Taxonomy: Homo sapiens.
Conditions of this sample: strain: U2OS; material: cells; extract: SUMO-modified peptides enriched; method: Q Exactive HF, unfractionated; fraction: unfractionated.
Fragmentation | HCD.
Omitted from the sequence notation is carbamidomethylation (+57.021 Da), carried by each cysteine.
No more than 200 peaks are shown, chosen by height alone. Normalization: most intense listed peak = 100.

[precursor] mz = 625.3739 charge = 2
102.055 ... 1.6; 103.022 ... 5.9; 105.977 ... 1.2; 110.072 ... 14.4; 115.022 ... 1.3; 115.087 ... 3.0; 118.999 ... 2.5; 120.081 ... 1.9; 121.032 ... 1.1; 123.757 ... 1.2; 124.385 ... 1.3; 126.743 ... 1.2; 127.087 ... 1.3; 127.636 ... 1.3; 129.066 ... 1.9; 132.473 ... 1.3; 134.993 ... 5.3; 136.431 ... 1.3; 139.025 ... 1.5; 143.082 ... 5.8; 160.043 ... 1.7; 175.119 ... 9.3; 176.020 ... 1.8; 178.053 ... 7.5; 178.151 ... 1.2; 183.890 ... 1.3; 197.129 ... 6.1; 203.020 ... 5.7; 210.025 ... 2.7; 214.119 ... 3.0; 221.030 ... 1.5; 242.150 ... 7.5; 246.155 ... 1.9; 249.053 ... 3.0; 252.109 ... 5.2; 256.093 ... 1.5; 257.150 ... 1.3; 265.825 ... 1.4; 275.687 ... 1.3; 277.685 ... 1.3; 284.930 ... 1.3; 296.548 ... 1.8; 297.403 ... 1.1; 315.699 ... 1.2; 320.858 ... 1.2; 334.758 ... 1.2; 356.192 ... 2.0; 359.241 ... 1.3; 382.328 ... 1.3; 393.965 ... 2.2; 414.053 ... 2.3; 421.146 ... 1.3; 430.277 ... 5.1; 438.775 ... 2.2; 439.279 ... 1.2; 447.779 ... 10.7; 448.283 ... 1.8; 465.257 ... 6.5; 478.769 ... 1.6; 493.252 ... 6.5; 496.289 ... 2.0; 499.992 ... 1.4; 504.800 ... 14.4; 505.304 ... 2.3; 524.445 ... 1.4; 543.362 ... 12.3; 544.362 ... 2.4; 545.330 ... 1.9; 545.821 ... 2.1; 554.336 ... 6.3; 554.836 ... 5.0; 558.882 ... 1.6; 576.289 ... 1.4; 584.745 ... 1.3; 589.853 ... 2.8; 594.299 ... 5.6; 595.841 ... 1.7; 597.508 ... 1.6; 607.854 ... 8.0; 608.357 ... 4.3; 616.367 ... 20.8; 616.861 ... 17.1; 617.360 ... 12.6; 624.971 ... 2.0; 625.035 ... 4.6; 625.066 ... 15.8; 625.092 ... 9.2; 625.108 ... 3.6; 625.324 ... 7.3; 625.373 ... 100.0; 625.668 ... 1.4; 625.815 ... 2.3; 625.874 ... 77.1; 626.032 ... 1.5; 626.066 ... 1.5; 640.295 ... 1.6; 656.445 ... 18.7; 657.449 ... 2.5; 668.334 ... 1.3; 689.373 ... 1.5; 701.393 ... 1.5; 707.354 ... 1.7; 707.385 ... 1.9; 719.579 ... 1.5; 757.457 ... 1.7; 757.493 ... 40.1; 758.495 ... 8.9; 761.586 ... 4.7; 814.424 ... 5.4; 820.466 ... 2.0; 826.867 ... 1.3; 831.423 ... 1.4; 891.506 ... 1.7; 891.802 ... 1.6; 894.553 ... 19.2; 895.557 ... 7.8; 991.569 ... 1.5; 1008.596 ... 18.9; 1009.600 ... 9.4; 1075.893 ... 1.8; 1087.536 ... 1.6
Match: AAVNHTILALAR
Match probability: 99%
Modified residues: none | Elemental formula: C55H96N18O15 | Intensity explained: 73% | Cleavages seen: 11 of 11 | Species: Homo sapiens | Measured neutral mass: 1248.733 Da | Residues whose order the peaks leave open: none
Fragment annotation: immonium H (110.072), a2 (115.087), b2 (143.082), y1 (175.119), int(VN) (214.119), b3 (242.150), y2 (246.155), int(NH) (252.109), b4 (356.192), y3 (359.241), y4 (430.277), y8-H2O^2 (438.775), y8-H2O^2 iso1 (439.279), y8^2 (447.779), y8^2 iso1 (448.283), a5 (465.257), b5 (493.252), y9-NH3^2 (496.289), y9^2 (504.800), y9^2 iso1 (505.304), y5 (543.362), y5 iso1 (544.362), y10-H2O^2 (545.330), y10-NH3^2 (545.821), y10^2 (554.336), y10^2 iso1 (554.836), b6-H2O (576.289), y11^2 (589.853), b6 (594.299), precursor-H2O^2 (616.367), precursor-NH3^2 (616.861), precursor-NH3^2 iso1 (617.360), precursor^2 (625.373), precursor^2 iso1 (625.874), y6 (656.445), y6 iso1 (657.449), b7-H2O (689.373), b7 (707.385), y7 (757.493), y7 iso1 (758.495), b8 (820.466), b9 (891.506), y8 (894.553), y8 iso1 (895.557), y9-NH3 (991.569), y9 (1008.596), y9 iso1 (1009.600)